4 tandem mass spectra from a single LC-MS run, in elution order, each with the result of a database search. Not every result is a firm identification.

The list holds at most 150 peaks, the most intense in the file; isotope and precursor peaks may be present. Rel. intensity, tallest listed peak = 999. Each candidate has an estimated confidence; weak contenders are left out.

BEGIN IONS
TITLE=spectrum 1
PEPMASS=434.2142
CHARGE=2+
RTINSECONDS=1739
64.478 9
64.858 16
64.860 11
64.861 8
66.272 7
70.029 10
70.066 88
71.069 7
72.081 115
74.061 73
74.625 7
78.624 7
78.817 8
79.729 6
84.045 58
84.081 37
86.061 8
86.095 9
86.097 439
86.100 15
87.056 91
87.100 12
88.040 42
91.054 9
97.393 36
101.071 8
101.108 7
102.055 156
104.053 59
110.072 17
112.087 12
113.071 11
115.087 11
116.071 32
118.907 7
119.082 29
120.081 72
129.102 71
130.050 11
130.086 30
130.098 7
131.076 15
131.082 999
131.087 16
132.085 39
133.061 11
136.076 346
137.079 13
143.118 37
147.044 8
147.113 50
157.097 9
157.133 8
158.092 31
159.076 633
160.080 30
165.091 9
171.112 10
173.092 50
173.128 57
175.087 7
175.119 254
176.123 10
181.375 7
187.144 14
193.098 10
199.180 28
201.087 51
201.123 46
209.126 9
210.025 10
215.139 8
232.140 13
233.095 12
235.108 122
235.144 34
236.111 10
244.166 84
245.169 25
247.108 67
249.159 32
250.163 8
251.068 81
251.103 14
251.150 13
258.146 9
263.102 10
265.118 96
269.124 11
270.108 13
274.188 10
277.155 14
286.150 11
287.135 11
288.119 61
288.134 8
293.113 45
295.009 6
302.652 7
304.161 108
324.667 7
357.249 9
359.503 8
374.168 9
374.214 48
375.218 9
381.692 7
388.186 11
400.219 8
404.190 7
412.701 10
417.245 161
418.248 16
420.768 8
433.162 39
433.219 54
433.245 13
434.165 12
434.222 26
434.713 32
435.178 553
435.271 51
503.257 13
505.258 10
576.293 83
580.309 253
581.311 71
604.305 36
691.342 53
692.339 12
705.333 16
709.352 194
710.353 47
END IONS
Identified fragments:
175.119 y(1)
304.161 y(2)
417.245 y(3)
580.309 y(4)
709.352 y(5)
159.076 b(2)
288.119 b(3)
158.092 y(1)-17
286.150 y(2)-18
287.135 y(2)-17
400.219 y(3)-17
691.342 y(5)-18
381.692 y(6)-18^2
270.108 b(3)-18
131.082 a(2)
173.092 int(AE-28)
201.087 int(AE)
249.159 int(YL-28)
265.118 int(EY-28)
277.155 int(YL)
293.113 int(EY)
84.045 imm(E-18)
86.097 imm(L/I)
102.055 imm(E)
112.087 imm(R-17)
136.076 imm(Y)
87.100 imm(L/I) iso1
132.085 a(2) iso1
137.079 imm(Y) iso1
160.080 b(2) iso1
176.123 y(1) iso1
250.163 int(YL-28) iso1
418.248 y(3) iso1
581.311 y(4) iso1
710.353 y(5) iso1
Call: SAEYLER [98%]
Modifications: none
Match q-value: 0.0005
Organism: Porites lobata
Termini: one end was not made by the enzyme

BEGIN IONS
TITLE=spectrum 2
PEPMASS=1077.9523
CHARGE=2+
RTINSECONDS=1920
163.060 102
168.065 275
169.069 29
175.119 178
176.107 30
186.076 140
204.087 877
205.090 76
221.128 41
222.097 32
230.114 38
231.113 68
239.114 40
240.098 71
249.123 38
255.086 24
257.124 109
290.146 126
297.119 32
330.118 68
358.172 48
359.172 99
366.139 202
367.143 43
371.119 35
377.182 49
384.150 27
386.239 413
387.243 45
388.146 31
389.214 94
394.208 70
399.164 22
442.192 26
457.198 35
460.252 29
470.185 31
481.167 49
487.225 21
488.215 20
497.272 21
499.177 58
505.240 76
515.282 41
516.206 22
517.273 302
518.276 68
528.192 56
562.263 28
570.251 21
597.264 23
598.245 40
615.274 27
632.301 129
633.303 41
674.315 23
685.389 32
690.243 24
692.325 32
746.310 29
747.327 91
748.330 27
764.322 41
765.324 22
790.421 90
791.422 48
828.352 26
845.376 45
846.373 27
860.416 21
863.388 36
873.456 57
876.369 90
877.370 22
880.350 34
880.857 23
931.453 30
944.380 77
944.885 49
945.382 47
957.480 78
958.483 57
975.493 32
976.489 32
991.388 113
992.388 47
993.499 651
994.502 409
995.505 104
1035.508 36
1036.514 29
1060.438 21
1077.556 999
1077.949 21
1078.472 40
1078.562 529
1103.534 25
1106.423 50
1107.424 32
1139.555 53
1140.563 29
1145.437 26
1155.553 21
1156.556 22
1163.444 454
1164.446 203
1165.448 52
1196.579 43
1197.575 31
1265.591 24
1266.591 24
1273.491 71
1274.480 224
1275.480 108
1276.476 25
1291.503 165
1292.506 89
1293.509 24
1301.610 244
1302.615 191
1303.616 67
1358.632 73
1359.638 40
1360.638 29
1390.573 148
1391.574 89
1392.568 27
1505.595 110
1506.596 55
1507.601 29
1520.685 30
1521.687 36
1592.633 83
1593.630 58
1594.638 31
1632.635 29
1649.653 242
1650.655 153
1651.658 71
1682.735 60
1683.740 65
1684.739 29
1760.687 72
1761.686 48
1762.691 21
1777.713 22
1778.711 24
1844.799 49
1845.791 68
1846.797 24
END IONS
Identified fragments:
175.119 y(1)
290.146 y(2)
389.214 y(3)
460.252 y(4)
517.273 y(5)
632.301 y(6)
747.327 y(7)
876.369 y(8)
991.388 y(9)
1106.423 y(10)
1163.444 y(11)
1291.503 y(12)
1390.573 y(13)
1505.595 y(14)
1592.633 y(15)
1649.653 y(16)
1777.713 y(17)
249.123 b(2)
377.182 b(3)
505.240 b(4)
562.263 b(5)
764.322 b(7)
863.388 b(8)
615.274 y(6)-17
1145.437 y(11)-18
1273.491 y(12)-18
1274.480 y(12)-17
1632.635 y(16)-17
1760.687 y(17)-17
880.350 y(17)-18^2
944.380 y(18)-18^2
231.113 b(2)-18
359.172 b(3)-18
487.225 b(4)-18
488.215 b(4)-17
746.310 b(7)-18
845.376 b(8)-18
221.128 a(2)
230.114 int(TQ)
257.124 int(QQ)
358.172 int(TQQ)
388.146 int(QGSD)
518.276 y(5) iso1
633.303 y(6) iso1
748.330 y(7) iso1
765.324 b(7) iso1
846.373 b(8)-18 iso1
877.370 y(8) iso1
880.857 y(17)-18^2 iso1
944.885 y(18)-18^2 iso1
945.382 y(18)-18^2 iso2
992.388 y(9) iso1
1107.424 y(10) iso1
1164.446 y(11) iso1
1165.448 y(11) iso2
1275.480 y(12)-17 iso1
1276.476 y(12)-17 iso2
1292.506 y(12) iso1
1293.509 y(12) iso2
1391.574 y(13) iso1
1392.568 y(13) iso2
1506.596 y(14) iso1
1507.601 y(14) iso2
1593.630 y(15) iso1
1594.638 y(15) iso2
1650.655 y(16) iso1
1651.658 y(16) iso2
1761.686 y(17)-17 iso1
1762.691 y(17)-17 iso2
1778.711 y(17) iso1
Call: FTQQGSDVQGDDEDDGAVDR isolated at M+1 [99%]
Modifications: none
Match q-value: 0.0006

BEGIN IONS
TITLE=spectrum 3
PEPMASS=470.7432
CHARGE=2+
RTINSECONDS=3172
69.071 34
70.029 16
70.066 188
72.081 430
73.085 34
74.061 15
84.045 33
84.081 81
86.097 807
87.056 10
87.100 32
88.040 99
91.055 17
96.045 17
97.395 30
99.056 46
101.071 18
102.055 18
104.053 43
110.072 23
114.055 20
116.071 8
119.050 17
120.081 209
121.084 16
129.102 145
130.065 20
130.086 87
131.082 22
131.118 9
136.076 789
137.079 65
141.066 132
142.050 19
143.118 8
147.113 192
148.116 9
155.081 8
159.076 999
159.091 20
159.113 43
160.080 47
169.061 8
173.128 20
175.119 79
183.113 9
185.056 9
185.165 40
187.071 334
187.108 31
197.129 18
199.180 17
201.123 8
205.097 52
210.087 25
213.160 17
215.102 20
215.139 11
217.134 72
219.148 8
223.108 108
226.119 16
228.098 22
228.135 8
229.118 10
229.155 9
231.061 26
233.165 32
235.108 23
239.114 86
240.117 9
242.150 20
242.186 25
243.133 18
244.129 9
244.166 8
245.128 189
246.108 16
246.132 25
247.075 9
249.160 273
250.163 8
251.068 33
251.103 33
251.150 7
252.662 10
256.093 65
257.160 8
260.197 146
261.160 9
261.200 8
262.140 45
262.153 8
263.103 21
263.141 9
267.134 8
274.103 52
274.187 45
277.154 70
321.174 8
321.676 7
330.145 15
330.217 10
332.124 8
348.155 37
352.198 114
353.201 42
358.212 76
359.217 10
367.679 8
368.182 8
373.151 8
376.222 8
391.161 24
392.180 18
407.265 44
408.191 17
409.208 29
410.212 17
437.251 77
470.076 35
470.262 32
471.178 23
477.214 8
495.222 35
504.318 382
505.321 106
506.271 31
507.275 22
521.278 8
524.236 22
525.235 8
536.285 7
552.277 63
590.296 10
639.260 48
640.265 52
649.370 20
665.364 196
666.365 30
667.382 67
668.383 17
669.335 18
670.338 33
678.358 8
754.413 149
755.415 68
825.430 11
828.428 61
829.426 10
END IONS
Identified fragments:
147.113 y(1)
260.197 y(2)
407.265 y(3)
504.318 y(4)
252.662 y(4)^2
667.382 y(5)
754.413 y(6)
187.071 b(2)
274.103 b(3)
129.102 y(1)-18
130.086 y(1)-17
242.186 y(2)-18
169.061 b(2)-18
256.093 b(3)-18
88.040 a(1)
159.076 a(2)
246.108 a(3)
217.134 int(PF-28)
223.108 int(SY-28)
233.165 int(FI-28)
245.128 int(PF)
251.103 int(SY)
261.160 int(FI)
330.145 int(SYP-18)
348.155 int(SYP)
358.212 int(PFI)
408.191 int(YPF)
495.222 int(SYPF)
521.278 int(YPFI)
70.066 imm(P)
84.081 imm(K-17)
86.097 imm(L/I)
120.081 imm(F)
136.076 imm(Y)
87.100 imm(L/I) iso1
121.084 imm(F) iso1
137.079 imm(Y) iso1
148.116 y(1) iso1
160.080 a(2) iso1
246.132 int(PF) iso1
261.200 y(2) iso1
359.217 int(PFI) iso1
505.321 y(4) iso1
668.383 y(5) iso1
755.415 y(6) iso1
Call: DASYPFIK [50%] / DASYPFLK [50%]
These differ only by I and L, which have the same mass.

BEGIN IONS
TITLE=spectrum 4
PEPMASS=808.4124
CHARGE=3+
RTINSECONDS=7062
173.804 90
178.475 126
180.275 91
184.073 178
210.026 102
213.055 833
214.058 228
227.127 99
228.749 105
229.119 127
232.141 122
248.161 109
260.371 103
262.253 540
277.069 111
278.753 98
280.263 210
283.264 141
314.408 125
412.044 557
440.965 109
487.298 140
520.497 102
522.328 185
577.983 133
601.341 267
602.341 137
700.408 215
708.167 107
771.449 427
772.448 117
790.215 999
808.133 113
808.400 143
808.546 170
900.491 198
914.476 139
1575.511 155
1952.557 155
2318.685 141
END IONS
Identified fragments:
232.141 y(2)
487.298 y(5)
601.341 y(6)
700.408 y(7)
771.449 y(8)
900.491 y(9)
602.341 y(6) iso1
772.448 y(8) iso1
Call: AIGSVDSKGVTSAADYEAVNAALGR isolated at M+1 [90%]
Modifications: none
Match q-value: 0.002

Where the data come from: The proteins had been digested by trypsin. Spectra were recorded on Q Exactive using HCD fragmentation.